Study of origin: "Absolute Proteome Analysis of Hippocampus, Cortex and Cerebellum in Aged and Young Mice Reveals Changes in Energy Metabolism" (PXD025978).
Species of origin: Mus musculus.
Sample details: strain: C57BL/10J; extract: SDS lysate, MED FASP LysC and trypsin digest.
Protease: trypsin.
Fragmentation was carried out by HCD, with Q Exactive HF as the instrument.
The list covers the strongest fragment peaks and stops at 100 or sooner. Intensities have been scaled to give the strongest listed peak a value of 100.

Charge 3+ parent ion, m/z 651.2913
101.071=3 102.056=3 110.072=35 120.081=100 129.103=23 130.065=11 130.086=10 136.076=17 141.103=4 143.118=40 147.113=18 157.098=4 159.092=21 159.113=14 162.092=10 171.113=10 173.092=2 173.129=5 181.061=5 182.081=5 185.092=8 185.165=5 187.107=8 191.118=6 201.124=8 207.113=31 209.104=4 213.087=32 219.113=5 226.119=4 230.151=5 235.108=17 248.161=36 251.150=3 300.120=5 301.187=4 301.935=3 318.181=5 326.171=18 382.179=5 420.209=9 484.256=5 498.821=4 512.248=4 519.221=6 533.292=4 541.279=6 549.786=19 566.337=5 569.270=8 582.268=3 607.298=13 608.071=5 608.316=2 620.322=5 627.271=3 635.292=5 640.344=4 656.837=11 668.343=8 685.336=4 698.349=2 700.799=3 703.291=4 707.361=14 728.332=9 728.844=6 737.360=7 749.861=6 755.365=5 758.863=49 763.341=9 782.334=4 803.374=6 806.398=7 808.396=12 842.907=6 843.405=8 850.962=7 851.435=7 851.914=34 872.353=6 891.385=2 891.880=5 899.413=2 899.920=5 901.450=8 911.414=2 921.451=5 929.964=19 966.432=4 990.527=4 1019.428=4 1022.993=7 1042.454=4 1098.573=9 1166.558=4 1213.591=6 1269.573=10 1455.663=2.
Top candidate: GLFAASHNEDFPFHAEY [60%]
Neutral mass: 1950.852 Da
Matched peaks:
ion	m/z
immonium F	120.081
a2	143.118
immonium H	110.072
immonium Y	136.076
b2	171.113
b12-NH3	1269.573
y6	763.341
y4	519.221
b12-NH3 2+	635.292
b3	318.181
y15 2+ isotope	891.880
y6 2+	382.179
y1	182.081
y13 2+	782.334
b10	1042.454
y11 2+	703.291
internal PFHAE	582.268
immonium E	102.056
y15 2+	891.385